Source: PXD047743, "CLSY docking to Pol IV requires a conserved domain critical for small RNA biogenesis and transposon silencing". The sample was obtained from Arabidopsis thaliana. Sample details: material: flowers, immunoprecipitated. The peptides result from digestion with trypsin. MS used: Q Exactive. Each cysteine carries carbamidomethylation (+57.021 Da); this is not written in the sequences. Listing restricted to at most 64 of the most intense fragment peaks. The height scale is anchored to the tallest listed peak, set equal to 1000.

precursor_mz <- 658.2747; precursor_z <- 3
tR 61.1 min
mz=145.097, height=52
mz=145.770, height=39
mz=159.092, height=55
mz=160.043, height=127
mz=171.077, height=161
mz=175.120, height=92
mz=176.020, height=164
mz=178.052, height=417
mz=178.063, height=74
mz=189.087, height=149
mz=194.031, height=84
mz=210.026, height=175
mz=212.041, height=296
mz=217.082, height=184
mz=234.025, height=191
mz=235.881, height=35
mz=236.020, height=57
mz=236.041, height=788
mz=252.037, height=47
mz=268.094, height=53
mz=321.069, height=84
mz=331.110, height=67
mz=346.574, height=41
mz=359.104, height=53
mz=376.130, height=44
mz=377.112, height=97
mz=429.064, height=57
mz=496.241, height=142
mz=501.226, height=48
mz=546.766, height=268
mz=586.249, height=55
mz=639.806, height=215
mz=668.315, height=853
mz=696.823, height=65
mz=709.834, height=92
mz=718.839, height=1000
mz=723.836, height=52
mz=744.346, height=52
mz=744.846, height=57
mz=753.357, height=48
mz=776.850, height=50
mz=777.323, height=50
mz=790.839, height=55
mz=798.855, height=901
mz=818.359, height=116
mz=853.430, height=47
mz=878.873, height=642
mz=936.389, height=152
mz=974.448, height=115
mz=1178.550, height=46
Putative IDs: {"TDCCTGWTGVECTNRR": "high"}
Neutral mass: 1971.802 Da
Interpreted peaks:
159.092,Imm-W
175.120,y1
189.087,a2
217.082,b2
321.069,internal CC
359.104,b3-H2O
376.130,internal CTN
377.112,b3
496.241,y8(2+)
546.766,y9(2+)
586.249,y14(3+)
639.806,y10(2+)
668.315,y11(2+)
709.834,y12-H2O(2+)
718.839,y12(2+)
798.855,y13(2+)
818.359,y6-NH3
878.873,y14(2+)
936.389,y15(2+)
974.448,y8-NH3